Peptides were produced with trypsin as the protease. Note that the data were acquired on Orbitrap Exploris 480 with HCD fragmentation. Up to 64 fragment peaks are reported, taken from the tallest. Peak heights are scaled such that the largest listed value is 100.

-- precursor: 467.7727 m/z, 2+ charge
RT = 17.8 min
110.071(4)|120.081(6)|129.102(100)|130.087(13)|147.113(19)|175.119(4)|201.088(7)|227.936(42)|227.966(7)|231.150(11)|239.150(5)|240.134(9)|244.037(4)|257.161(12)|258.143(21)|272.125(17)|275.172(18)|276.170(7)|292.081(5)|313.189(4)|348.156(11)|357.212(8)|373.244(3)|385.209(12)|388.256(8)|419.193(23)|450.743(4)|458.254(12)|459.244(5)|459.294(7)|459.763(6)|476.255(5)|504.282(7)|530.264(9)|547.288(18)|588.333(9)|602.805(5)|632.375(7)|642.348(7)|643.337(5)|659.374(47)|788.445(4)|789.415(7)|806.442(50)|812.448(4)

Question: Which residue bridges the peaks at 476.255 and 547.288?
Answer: A residue mass of 71.037, that of alanine (A), matches the observed gap of 71.033.

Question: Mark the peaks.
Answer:
  129.102 y_1-H2O
  806.442 y_7
  659.374 y_6
  419.193 internal-FAEA
  258.143 y_2-NH3
  147.113 y_1
  547.288 b_5
  275.172 y_2
  272.125 internal-AEA
  130.087 y_1-NH3
  257.161 y_2-H2O
  385.209 internal-AEAI
  348.156 internal-FAE
  530.264 b_5-NH3
  588.333 y_5
  388.256 y_3
  276.170 b_2
  201.088 internal-AE
  789.415 y_7-NH3
  459.294 y_4
  120.081 immonium F
  476.255 b_4
  313.189 internal-AIQ

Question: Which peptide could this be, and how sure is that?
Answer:
- KFAEAIQK: 99%

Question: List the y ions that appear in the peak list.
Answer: y1, y2, y3, y4, y5, y6 and y7.

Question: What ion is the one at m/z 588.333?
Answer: The peak at m/z 588.333 is the ion y_5, which here means the last 5 residues (EAIQK), charge 1+.

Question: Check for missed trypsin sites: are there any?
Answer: The sequence shows 1: after K1.

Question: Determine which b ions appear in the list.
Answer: b2, b4 and b5.